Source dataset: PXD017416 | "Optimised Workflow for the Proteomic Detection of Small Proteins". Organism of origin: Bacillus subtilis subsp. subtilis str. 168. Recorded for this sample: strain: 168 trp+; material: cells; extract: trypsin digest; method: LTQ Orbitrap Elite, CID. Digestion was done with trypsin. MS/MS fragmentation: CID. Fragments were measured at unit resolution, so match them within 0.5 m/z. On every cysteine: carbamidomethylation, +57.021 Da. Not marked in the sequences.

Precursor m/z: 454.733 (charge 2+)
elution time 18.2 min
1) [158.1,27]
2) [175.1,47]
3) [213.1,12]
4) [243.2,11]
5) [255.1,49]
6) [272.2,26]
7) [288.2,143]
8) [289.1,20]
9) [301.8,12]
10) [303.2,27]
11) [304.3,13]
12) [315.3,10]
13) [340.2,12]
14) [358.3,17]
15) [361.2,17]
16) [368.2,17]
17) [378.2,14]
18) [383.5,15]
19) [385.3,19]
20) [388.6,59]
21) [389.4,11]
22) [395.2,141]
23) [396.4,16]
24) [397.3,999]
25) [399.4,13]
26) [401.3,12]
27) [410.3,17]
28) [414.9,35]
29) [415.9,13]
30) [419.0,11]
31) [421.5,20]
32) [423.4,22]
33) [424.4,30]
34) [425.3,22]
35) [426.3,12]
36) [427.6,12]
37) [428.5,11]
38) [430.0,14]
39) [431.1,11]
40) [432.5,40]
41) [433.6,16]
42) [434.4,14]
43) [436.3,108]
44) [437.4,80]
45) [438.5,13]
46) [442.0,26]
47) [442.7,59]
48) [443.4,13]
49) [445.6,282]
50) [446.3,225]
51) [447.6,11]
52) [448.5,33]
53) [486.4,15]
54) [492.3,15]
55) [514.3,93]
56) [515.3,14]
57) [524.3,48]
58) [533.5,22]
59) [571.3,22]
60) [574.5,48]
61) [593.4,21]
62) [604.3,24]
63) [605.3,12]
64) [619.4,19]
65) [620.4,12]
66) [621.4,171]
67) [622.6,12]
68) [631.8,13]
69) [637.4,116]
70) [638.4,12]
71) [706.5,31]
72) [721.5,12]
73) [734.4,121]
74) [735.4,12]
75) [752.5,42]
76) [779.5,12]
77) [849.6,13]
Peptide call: DRLEGYR
Confidence: 0.99
Close rivals: none found
Molecular formula: C38H61N13O13; Calculated monoisotopic mass: 907.4512 Da; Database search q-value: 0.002; Species: Bacillus subtilis; Neutral mass: 907.451 Da; Order not fixed by the main ion series: none
Peaks accounted for: 158.1: y1-NH3 | 175.1: y1 | 255.1: b2-NH3 | 272.2: b2 | 395.2: y3 | 397.3: y6++ | 445.6: precursor-H2O++ | 514.3: b4 | 515.3: b4 iso1 | 524.3: y4 | 571.3: b5 | 637.4: y5 | 638.4: y5 iso1 | 706.5: a6 | 734.4: b6 | 735.4: b6 iso1